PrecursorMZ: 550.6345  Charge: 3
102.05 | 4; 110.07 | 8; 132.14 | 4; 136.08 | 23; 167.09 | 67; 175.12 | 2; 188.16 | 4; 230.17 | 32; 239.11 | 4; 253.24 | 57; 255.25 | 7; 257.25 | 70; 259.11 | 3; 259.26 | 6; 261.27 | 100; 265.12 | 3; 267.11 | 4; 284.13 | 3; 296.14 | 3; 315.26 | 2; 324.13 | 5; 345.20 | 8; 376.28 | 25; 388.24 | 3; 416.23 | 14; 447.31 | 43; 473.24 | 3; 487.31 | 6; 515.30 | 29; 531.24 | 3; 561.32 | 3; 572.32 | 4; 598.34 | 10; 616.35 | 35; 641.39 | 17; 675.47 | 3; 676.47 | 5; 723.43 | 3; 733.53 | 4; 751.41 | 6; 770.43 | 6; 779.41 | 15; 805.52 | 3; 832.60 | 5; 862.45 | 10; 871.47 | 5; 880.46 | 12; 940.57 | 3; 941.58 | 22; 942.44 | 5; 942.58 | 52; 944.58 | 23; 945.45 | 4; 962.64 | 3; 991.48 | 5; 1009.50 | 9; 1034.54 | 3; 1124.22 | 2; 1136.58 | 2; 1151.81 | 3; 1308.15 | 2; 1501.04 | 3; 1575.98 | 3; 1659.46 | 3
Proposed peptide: (tmt)-DAVTYTEH(cam)AK(tmt) [0.90]
PTMs: a TMT 6/10/11-plex tag on the N-terminus, carbamidomethylation on H8 and a TMT 6/10/11-plex tag on K10; Chemical formula: C67[13C]8H118N16[15N]2O23; Precursor mass error: -0.6 ppm; Cleavages seen: 9 of 9; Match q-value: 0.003; Residues whose order the peaks leave open: none
Annotated peaks: 447.31 is y2; 616.35 is b4; 230.17 is tag ion; 515.30 is b3; 376.28 is y1; 136.08 is immonium Y; 641.39 is y3; 779.41 is b5; 416.23 is b2; 880.46 is b6; 598.34 is b4-H2O; 862.45 is b6-H2O; 1009.50 is b7; 345.20 is b1; 110.07 is immonium H; 770.43 is y4; 487.31 is a3; 751.41 is a5; 871.47 is y5; 991.48 is b7-H2O; 102.05 is immonium E; 388.24 is a2; 1034.54 is y6

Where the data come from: Organism: Mytilus galloprovincialis. The sample was digested using trypsin. The instrument in this experiment was LTQ Orbitrap Elite.